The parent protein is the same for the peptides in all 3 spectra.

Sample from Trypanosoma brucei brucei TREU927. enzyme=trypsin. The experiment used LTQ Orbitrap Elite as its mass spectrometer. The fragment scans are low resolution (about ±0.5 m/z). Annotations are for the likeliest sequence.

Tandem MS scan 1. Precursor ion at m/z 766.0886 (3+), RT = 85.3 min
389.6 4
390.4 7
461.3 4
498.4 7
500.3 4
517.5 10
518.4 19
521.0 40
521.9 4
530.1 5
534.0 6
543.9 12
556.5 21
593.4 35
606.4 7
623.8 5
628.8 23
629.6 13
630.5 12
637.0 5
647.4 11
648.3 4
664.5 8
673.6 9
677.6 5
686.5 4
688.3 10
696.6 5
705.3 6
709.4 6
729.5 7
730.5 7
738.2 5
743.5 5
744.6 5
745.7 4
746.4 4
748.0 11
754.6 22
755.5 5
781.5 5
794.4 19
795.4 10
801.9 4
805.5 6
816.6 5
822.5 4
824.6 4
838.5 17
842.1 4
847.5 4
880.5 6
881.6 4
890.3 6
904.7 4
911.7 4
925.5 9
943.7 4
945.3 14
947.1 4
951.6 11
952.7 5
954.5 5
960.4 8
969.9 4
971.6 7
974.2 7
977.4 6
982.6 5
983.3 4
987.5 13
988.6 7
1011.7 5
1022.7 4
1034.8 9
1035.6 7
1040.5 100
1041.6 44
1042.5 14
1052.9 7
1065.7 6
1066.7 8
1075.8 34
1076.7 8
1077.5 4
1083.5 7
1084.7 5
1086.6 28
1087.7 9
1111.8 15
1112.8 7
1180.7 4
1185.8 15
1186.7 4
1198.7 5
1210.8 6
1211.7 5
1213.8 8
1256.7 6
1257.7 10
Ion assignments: 517.5 -> y(4); 630.5 -> y(5); 729.5 -> y(6); 943.7 -> y(8); 1040.5 -> y(9); 521.0 -> y(9)²⁺; 1111.8 -> y(10); 556.5 -> y(10)²⁺; 1210.8 -> y(11); 746.4 -> b(6); 987.5 -> b(9); 1086.6 -> b(10); 543.9 -> b(10)²⁺; 1185.8 -> b(11); 593.4 -> b(11)²⁺; 1256.7 -> b(12); 628.8 -> b(12)²⁺; 1075.8 -> b(20)²⁺; 500.3 -> y(4)-NH3; 925.5 -> y(8)-H2O; 988.6 -> b(9) M+1; 1041.6 -> y(9) M+1; 1087.7 -> b(10) M+1; 1112.8 -> y(10) M+1; 1186.7 -> b(11) M+1; 1211.7 -> y(11) M+1
Assignment: TLEWSEALGVVAPDVVIQLEK
How sure: 99%
Could also be: none in contention

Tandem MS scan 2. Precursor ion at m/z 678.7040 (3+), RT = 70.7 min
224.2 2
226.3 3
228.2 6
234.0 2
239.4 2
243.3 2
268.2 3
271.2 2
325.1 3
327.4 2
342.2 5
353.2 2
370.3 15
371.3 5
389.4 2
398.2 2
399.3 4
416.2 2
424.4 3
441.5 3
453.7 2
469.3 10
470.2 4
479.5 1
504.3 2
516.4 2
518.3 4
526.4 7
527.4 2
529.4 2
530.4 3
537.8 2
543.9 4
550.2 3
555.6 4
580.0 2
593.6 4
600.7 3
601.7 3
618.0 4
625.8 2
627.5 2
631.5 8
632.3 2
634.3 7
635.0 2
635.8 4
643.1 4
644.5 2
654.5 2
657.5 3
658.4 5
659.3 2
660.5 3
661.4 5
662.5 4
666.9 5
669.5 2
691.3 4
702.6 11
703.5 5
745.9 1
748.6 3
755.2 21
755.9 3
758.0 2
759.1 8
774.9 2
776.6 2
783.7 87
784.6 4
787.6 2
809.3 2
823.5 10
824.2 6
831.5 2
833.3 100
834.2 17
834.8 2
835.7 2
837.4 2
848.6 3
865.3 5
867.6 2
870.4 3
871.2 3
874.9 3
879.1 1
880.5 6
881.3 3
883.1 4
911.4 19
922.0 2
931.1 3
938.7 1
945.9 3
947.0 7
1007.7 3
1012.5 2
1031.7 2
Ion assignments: 518.3 -> y(4); 631.5 -> y(5); 831.5 -> y(7); 1031.7 -> y(9); 755.2 -> y(14)²⁺; 783.7 -> y(15)²⁺; 833.3 -> y(16)²⁺; 911.4 -> y(18)²⁺; 370.3 -> b(5); 469.3 -> b(6); 526.4 -> b(7); 666.9 -> b(15)²⁺; 759.1 -> b(17)²⁺; 823.5 -> b(18)²⁺; 848.6 -> b(11)-H2O; 702.6 -> b(16)²⁺ or y(6); 470.2 -> b(6) M+1; 527.4 -> b(7) M+1
Assignment: AAAGVVGGAIVHAEEALETLR
How sure: 99%
Could also be: none in contention

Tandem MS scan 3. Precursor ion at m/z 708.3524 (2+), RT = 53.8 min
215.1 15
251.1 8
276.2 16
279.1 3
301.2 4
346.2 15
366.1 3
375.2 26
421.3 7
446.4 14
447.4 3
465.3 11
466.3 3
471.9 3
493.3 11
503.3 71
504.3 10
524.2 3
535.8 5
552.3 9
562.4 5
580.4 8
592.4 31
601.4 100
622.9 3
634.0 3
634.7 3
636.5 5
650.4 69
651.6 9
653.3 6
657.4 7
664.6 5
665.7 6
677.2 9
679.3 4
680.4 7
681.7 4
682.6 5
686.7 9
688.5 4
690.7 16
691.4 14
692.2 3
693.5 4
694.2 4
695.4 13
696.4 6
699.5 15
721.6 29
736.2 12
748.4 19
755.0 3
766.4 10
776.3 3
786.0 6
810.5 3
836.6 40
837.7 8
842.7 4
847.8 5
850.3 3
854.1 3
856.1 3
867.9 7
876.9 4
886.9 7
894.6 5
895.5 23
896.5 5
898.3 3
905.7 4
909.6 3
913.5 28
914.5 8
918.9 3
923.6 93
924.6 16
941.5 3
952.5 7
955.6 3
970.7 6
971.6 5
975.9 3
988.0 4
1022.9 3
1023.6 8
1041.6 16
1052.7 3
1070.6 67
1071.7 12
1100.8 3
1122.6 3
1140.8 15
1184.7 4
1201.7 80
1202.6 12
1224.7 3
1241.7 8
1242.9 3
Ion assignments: 276.2 -> y(2); 375.2 -> y(3); 446.4 -> y(4); 503.3 -> y(5); 650.4 -> y(6); 721.6 -> y(7); 836.6 -> y(8); 923.6 -> y(9); 1070.6 -> y(10); 1201.7 -> y(11); 601.4 -> y(11)²⁺; 215.1 -> b(2); 346.2 -> b(3); 493.3 -> b(4); 580.4 -> b(5); 695.4 -> b(6); 766.4 -> b(7); 913.5 -> b(8); 1041.6 -> b(10); 1241.7 -> b(12); 1184.7 -> y(11)-NH3; 592.4 -> y(11)-H2O²⁺; 562.4 -> b(5)-H2O; 748.4 -> b(7)-H2O; 895.5 -> b(8)-H2O; 952.5 -> b(9)-H2O; 1023.6 -> b(10)-H2O; 1122.6 -> b(11)-H2O; 465.3 -> a(4); 552.3 -> a(5); 699.5 -> precursor-H2O²⁺; 447.4 -> y(4) M+1; 504.3 -> y(5) M+1; 651.6 -> y(6) M+1; 696.4 -> b(6) M+1; 837.7 -> y(8) M+1; 896.5 -> b(8)-H2O M+1; 914.5 -> b(8) M+1; 924.6 -> y(9) M+1; 1071.7 -> y(10) M+1; 1202.6 -> y(11) M+1
Assignment: TIMFSDAFGAVTR
How sure: 99%
Could also be: none in contention

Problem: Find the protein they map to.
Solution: Uncharacterized protein (Tb09.211.0950, Q38E61).

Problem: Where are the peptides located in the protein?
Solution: TIMFSDAFGAVTR (349-361), TLEWSEALGVVAPDVVIQLEK (832-852), AAAGVVGGAIVHAEEALETLR (894-914).

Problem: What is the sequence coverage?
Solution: Residues covered: 55; residues in the protein: 966; coverage: 6%.